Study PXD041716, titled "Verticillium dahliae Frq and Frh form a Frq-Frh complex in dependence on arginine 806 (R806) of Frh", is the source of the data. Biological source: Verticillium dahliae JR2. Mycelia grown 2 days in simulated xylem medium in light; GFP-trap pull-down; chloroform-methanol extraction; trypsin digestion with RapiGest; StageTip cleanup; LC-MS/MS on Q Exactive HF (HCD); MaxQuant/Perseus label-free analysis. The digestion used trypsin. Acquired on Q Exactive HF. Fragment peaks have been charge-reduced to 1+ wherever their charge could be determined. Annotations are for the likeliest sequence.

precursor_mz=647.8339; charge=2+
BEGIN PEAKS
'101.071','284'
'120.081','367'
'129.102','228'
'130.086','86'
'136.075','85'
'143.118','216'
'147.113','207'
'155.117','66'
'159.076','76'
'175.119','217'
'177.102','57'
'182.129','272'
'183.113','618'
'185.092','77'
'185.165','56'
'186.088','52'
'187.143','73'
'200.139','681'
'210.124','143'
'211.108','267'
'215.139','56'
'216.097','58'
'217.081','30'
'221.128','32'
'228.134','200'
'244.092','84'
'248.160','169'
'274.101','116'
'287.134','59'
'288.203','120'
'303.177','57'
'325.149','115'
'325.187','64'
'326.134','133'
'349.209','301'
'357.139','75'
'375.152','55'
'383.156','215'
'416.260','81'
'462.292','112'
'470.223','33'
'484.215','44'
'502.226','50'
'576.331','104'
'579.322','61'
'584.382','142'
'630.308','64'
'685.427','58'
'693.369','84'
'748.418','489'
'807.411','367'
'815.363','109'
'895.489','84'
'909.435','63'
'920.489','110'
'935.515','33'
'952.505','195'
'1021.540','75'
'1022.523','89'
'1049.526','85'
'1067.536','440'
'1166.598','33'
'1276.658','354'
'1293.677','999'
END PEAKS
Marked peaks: 147.113 (y1 +K), 248.160 (y2 +T), 349.209 (y3 +T), 462.292 (y4 +I), 576.331 (y5 +N), 748.418 (y7 +TA), 895.489 (y8 +F), 952.505 (y9 +G), 1067.536 (y10 +D), 1166.598 (y11 +V), 228.134 (b2 +QV), 129.102 (y1-H2O), 130.086 (y1-NH3), 1049.526 (y10-H2O), 210.124 (b2-H2O), 211.108 (b2-NH3), 325.149 (b3-H2O), 326.134 (b3-NH3), 383.156 (b4-NH3), 815.363 (b8-H2O), 101.071 (a1), 200.139 (a2), 186.088 (internal-AN), 187.143 (internal-IT-CO), 215.139 (internal-IT), 287.134 (internal-TAN), 120.081 (imm(F))
Candidate: QVDGFTANITTK
Confidence: 99%
Mods: none | Molecular formula: C56H91N15O20 | Calculated mass: 1293.6565 Da | Share of listed intensity explained: 51% | Cleavages seen: 10 of 11